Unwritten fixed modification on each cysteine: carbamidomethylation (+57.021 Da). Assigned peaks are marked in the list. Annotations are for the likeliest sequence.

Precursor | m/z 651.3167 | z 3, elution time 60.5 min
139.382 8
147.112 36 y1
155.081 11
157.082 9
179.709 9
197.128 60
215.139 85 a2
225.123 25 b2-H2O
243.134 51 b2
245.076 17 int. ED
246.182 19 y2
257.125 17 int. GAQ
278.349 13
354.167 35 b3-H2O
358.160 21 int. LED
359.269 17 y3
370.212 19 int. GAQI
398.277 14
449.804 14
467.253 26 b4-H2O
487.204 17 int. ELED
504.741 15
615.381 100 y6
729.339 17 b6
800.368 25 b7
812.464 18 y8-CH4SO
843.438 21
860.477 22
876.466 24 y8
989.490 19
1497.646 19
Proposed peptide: EIELEDAFENM(+15.99)GAQIVK (50%); EIELEDAFENM(+15.99)GAQLVK (50%)
The I/L forms fit the peaks equally well.
Precursor neutral mass: 1950.928 Da

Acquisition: The study covers Anaerostipes caccae and Pseudoramibacter alactolyticus. The sample: material: cells; time: mid-exponential phase. Proteins were cut into peptides with trypsin. Acquisition: HCD on Q Exactive.